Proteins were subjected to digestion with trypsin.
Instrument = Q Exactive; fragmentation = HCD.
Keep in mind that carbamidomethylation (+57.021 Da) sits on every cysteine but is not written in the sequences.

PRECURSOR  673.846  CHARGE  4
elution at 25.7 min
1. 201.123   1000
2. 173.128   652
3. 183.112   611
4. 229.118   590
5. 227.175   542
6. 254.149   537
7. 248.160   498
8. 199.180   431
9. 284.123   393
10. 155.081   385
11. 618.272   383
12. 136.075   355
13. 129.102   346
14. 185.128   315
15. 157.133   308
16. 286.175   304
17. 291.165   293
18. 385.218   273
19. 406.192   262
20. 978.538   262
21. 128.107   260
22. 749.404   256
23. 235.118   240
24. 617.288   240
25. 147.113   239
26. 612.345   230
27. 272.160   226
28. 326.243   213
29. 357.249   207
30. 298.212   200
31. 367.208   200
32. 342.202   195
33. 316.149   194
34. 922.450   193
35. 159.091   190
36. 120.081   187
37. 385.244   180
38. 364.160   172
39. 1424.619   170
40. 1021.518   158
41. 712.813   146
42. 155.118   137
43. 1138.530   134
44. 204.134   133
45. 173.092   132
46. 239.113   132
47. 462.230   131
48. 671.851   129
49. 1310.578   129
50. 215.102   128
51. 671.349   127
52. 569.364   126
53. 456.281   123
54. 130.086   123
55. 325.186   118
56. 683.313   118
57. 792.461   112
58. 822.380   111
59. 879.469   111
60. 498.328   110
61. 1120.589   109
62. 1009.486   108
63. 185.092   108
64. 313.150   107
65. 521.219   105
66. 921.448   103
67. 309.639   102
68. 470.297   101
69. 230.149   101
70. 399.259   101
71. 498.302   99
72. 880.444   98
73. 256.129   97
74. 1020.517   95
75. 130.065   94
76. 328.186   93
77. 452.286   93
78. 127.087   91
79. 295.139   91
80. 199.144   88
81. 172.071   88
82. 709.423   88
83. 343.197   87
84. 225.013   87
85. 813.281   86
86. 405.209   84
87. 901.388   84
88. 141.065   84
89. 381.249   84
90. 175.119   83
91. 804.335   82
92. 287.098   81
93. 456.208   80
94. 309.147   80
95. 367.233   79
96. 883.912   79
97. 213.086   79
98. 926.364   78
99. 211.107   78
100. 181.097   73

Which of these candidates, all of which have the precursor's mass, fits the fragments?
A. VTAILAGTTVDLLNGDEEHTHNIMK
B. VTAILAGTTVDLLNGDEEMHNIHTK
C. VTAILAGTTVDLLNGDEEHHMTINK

Candidate B. Matches among the b and y ions: 12 for A, 17 for B and 12 for C.

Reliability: very high
Interpreted peaks:
129.102 y1-H2O
130.086 y1-NH3
147.113 y1
173.128 a2
183.112 b2-H2O
201.123 b2
230.149 y2-H2O
248.160 y2
254.149 b3-H2O
272.160 b3
286.175 internal-TAI
287.098 internal-NGD
298.212 internal-AIL
316.149 internal-TVD
328.186 internal-VDL
342.202 internal-DLL
343.197 internal-LAGT
357.249 a4
367.208 y3-H2O
367.233 b4-H2O
385.218 y3
385.244 b4
399.259 internal-TAIL
498.302 y4
498.328 b5
569.364 b6
612.345 y5
618.272 y10-H2O++
709.423 b8-H2O
712.813 y12++
749.404 y6
880.444 y7
1009.486 y8
1138.530 y9
1310.578 y11
1424.619 y12